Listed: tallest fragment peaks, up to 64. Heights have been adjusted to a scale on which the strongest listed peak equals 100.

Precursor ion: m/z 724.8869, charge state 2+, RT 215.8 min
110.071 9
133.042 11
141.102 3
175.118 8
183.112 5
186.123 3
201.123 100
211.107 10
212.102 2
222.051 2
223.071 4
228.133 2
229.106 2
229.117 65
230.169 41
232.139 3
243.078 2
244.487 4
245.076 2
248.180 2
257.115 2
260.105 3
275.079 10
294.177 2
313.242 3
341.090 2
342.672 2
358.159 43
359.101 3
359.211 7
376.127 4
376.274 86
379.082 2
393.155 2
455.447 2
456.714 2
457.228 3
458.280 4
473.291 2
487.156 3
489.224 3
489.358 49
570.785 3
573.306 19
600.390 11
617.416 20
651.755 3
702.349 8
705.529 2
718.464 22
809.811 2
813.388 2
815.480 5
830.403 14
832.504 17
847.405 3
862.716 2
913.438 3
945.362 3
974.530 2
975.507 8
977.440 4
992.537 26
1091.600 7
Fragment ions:
- Imm-C(cam), 133.042
- a2, 201.123
- b2-H2O, 211.107
- b2, 229.117
- intact tag, 230.169
- VC(cam) internal, 260.105
- C(cam)N internal, 275.079
- b3, 358.159
- C(cam)NT internal, 376.127
- y1, 376.274
- b4, 457.228
- y2, 489.358
- y3-NH3, 600.390
- y3, 617.416
- y4, 718.464
- y5-NH3, 815.480
- y5, 832.504
- y6-H2O, 974.530
- y6-NH3, 975.507
- y6, 992.537
- y7, 1091.600
Best hit: DIEVC(cam)NTQIK(tmt) [99%]
PTMs: carbamidomethylation on C5 and a TMT 6/10/11-plex tag on K10
Formula: C58[13C]4H106N15[15N]O21S
Theoretical neutral mass: 1447.7544 Da
Precursor error: +3.4 ppm
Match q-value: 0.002
Source protein: Uncharacterized protein (CHLRE_04g217914v5, A0A2K3DTF4)
Position in protein: 877-886
Taxon: Chlamydomonas reinhardtii
Residues whose order the peaks leave open: D1-I2

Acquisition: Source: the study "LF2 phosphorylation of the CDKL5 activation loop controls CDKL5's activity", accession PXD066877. Sample: Chlamydomonas reinhardtii. Recorded for this sample: method: TMT 6-plex, Q Exactive Plus. Protease: trypsin. Precursor fragmentation: HCD.